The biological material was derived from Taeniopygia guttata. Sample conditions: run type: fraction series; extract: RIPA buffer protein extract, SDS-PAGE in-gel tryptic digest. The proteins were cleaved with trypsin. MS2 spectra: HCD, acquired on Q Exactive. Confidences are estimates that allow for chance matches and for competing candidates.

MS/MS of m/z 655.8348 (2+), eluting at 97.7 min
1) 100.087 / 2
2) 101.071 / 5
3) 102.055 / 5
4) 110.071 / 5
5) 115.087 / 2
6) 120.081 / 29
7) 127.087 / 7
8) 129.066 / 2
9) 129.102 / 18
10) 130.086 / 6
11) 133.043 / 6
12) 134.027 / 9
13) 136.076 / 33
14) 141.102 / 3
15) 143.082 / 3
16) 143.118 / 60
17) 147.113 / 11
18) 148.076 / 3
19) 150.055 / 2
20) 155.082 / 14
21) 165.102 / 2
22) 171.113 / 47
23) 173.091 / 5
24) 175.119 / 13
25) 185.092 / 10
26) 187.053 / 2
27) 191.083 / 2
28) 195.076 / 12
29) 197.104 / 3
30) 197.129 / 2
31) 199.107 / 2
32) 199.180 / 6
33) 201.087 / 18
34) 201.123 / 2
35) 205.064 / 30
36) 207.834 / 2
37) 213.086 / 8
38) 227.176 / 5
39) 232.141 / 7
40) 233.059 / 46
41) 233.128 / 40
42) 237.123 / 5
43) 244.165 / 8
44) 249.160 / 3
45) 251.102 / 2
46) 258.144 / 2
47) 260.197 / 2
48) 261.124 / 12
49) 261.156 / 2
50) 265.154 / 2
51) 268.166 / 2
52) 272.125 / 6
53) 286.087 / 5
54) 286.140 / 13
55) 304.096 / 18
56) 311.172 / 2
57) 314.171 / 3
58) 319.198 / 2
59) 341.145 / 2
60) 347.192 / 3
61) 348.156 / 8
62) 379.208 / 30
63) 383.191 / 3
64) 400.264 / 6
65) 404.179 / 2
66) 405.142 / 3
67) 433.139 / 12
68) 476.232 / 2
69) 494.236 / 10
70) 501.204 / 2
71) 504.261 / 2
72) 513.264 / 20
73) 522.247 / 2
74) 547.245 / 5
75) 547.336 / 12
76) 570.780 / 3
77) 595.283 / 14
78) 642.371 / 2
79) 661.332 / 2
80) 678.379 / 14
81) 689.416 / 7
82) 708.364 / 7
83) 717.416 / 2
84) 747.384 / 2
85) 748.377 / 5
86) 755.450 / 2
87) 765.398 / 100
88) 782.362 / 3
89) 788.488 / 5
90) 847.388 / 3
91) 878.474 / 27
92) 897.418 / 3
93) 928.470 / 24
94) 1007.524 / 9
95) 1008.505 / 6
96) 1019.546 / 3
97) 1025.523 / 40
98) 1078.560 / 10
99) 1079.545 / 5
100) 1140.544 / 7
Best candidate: GLDPYSMFRPK, probability 99%
Mods: none
Calculated monoisotopic mass: 1309.6489 Da
Precursor error: +4.7 ppm
Matched intensity: 56%
Bonds covered: 9 of 10
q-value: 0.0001
Protein match: Cytochrome c oxidase subunit 5B, mitochondrial (LOC115498214, A0A674GAS3)
Organism: Taeniopygia guttata
Measured neutral mass: 1309.655 Da
Matched peaks: Imm-F (120.081); y1-H2O (129.102); y1-NH3 (130.086); Imm-Y (136.076); a2 (143.118); y1 (147.113); b2 (171.113); internal DP-CO (185.092); internal DP (213.086); internal PY-CO (233.128); y2 (244.165); internal YS (251.102); a3 (258.144); internal PY (261.124); b3 (286.140); internal PYS (348.156); b4 (383.191); y3 (400.264); y8-H2O(2+) (504.261); y8(2+) (513.264); internal SMFR (522.247); y4 (547.336); y9(2+) (570.780); y5 (678.379); y6-NH3 (748.377); y6 (765.398); internal PYSMFR (782.362); y7 (928.470); y8-H2O (1007.524); y8-NH3 (1008.505); y8 (1025.523); y9 (1140.544)